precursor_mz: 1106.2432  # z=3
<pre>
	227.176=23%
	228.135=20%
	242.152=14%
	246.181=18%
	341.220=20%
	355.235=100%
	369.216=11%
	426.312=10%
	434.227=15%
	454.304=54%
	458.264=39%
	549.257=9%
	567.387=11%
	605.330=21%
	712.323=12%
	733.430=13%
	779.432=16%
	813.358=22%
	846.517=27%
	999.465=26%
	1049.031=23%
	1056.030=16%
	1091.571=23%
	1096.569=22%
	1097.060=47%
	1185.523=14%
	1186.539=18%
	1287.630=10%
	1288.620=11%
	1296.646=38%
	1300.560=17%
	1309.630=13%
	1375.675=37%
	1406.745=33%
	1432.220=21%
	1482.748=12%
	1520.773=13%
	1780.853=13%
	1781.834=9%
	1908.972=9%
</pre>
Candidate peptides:
* IIQVLGTPTEDQLKEMNPNYADIKFPDVK - 99%
Precursor mass error: +0.5 ppm | Bond coverage: 14 of 28 | Protein: Glycogen synthase kinase 3 (PF3D7_0312400, O77344) | Location: 282-310 | Species: Plasmodium falciparum | Precursor neutral mass: 3315.708 Da | Stretches of unproven order: G6-T7, P8-L13, E15-M16, P18-D22, P26-D27, V28-K29
Peaks accounted for:
b2: 227.176
int(QV): 228.135
int(IQ): 242.152
y2: 246.181
int(IQV): 341.220
b3: 355.235
int(LGTP): 369.216
a4: 426.312
b4: 454.304
y4: 458.264
b5: 567.387
y5: 605.330
y6: 733.430
y7: 846.517
y22-H2O²⁺: 1287.630
y22²⁺: 1296.646
y24²⁺: 1375.675
y12: 1406.745
y25²⁺: 1432.220
y13: 1520.773
y15: 1780.853
y16: 1908.972

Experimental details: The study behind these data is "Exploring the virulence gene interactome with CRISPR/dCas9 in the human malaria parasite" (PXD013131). Material from Plasmodium falciparum 3D7 was analysed. Sample details: strain: 3D7. Digested with trypsin. Acquisition details: instrument Q Exactive HF-X, fragmentation HCD.